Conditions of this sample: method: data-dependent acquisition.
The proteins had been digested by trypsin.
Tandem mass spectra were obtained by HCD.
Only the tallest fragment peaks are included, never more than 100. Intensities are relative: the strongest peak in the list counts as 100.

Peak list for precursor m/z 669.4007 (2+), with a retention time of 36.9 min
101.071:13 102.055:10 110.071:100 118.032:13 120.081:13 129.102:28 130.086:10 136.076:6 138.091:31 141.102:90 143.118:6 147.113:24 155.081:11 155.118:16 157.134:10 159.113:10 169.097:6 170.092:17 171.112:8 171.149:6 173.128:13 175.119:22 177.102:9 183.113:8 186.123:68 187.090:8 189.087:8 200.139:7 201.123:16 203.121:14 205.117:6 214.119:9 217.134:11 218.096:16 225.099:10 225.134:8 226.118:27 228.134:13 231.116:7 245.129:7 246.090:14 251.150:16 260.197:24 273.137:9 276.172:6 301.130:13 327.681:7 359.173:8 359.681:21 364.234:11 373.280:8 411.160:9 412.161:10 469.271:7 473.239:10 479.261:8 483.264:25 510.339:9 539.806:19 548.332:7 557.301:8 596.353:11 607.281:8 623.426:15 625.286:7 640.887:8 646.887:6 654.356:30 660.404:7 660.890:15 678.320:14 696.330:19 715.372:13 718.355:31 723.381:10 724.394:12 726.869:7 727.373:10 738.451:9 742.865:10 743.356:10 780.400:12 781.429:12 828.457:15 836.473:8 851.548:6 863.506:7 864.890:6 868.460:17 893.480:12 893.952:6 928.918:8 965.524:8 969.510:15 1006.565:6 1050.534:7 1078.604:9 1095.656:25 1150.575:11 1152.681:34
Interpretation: (+57.02)-KGPFIDLHLLK (45%); or K(+57.02)GPFIDLHLLK (45%)
Positional isomers that this scan does not fully resolve.
Observed mass: 1336.787 Da
Assigned peaks under the best match:
110.071  H immonium
120.081  F immonium
129.102  y(1)-H2O+
130.086  y(1)-NH3+
147.113  y(1)+
186.123  b(1)+
225.134  b(2)-H2O+
226.118  b(2)-NH3+
260.197  y(2)+
364.234  internal LHL
373.280  y(3)+
473.239  internal PFID
479.261  internal IDLH
483.264  b(8)++
510.339  y(4)+
539.806  b(9)++
548.332  y(9)++
596.353  b(10)++
623.426  y(5)+
660.890  p-NH3++
715.372  b(6)+
723.381  internal PFIDLH
738.451  y(6)+
828.457  b(7)+
965.524  b(8)+
1078.604  b(9)+
1095.656  y(9)+
1152.681  y(10)+